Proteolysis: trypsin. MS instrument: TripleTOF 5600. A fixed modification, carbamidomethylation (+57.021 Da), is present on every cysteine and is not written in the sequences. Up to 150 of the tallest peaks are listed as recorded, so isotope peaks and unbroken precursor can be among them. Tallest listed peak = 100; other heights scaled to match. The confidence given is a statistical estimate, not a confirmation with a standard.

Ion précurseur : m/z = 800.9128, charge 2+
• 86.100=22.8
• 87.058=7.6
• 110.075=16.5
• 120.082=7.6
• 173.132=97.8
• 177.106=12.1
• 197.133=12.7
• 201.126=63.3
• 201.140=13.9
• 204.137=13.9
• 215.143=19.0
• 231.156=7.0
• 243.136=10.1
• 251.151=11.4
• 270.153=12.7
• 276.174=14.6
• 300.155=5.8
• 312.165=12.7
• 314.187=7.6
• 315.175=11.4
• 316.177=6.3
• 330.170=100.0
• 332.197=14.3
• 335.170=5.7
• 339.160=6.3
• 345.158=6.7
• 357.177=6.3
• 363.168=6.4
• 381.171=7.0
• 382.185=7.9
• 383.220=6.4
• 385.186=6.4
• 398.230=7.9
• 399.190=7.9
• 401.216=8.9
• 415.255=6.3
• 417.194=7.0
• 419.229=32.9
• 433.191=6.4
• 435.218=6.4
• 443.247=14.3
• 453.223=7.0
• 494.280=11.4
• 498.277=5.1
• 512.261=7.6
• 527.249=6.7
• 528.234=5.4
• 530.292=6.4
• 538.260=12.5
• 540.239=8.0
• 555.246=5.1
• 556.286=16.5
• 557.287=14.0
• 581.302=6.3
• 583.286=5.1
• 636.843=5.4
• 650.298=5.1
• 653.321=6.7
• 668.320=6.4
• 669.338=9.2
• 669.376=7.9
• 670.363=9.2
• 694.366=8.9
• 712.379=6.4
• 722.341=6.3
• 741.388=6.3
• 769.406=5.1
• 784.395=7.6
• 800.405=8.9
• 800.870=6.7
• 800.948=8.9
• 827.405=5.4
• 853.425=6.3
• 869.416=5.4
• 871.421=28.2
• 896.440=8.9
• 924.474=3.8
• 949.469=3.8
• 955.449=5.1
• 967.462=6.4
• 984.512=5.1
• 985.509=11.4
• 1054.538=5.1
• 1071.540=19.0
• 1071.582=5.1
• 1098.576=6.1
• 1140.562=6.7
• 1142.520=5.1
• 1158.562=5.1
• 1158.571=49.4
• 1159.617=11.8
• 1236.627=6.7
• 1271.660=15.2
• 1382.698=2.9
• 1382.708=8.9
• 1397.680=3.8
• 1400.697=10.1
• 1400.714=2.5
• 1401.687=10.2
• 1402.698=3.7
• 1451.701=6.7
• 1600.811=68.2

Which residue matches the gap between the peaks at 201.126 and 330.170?
Gap of 129.044 observed, consistent with residue mass 129.043 for glutamate (E).

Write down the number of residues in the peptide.
The peptide has 15 residues.

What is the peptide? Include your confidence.
SIEISSLSDLHSQGK (99%)

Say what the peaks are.
330.170 b3+
1600.811 precursor+
201.126 b2+
1158.571 y11+
419.229 y4+
871.421 y8+
1071.540 y10+
556.286 y5+
1271.660 y12+
332.197 y3+
443.247 b4+
204.137 y2+
1400.697 y13+
401.216 y4-H2O+
669.376 y6+
784.395 y7+
1140.562 y11-H2O+
530.292 b5+
712.379 b7-H2O+
415.255 a4+
853.425 y8-H2O+
1054.538 y10-NH3+
984.512 y9+
1397.680 b13+
1382.698 y13-H2O+

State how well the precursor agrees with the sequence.
m/z calculated: 800.9125. Resulting error: +0.4 ppm.

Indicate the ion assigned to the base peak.
The ion observed at m/z 330.170 is b3+. It represents the first 3 residues (SIE), charge 1+.

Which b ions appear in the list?
b2, b3, b4, b5 and b13.